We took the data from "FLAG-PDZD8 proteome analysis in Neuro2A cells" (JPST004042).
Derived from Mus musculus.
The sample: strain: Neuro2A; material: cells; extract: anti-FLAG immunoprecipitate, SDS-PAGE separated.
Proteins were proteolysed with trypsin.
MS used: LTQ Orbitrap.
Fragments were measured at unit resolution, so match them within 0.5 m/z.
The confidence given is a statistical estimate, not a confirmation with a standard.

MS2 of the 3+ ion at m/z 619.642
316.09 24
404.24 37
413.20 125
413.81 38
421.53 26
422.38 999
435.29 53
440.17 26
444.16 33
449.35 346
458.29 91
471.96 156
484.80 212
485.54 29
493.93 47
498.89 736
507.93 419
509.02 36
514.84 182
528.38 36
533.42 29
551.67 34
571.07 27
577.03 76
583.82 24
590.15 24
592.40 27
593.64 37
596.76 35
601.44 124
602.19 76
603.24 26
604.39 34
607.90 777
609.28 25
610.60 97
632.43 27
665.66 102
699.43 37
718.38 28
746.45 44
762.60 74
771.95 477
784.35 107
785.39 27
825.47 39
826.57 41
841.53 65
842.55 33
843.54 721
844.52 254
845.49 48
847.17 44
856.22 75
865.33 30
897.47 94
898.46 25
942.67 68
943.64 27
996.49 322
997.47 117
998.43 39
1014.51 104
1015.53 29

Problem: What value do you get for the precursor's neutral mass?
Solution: That works out to 1855.904 Da: (m/z − 1.00728) × 3.

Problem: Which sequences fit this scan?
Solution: EGEPDHHIVPNVEKEK
Estimated confidence: 99%

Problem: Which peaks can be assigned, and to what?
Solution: [(316.09, "b3+"), (404.24, "y3+"), (413.20, "b4+"), (422.38, "y7++"), (449.35, "b8-H2O++"), (458.29, "b8++"), (471.96, "y8++"), (498.89, "b9-H2O++"), (507.93, "b9++"), (514.84, "y13+++"), (533.42, "y4+"), (632.43, "y5+"), (665.66, "y11++"), (746.45, "y6+"), (784.35, "b7-H2O+"), (785.39, "b7-H2O+ 13C"), (825.47, "y7-H2O+"), (843.54, "y7+"), (844.52, "y7+ 13C"), (897.47, "b8-H2O+"), (898.46, "b8-H2O+ 13C"), (942.67, "y8+"), (943.64, "y8+ 13C"), (996.49, "b9-H2O+"), (997.47, "b9-H2O+ 13C"), (1014.51, "b9+"), (1015.53, "b9+ 13C")]

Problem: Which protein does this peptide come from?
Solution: PDZ domain-containing protein 8 (Pdzd8, B9EJ80), residues 791 to 806.

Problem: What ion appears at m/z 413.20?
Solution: m/z 413.20 represents b4+, namely the first 4 residues (EGEP), charge 1+.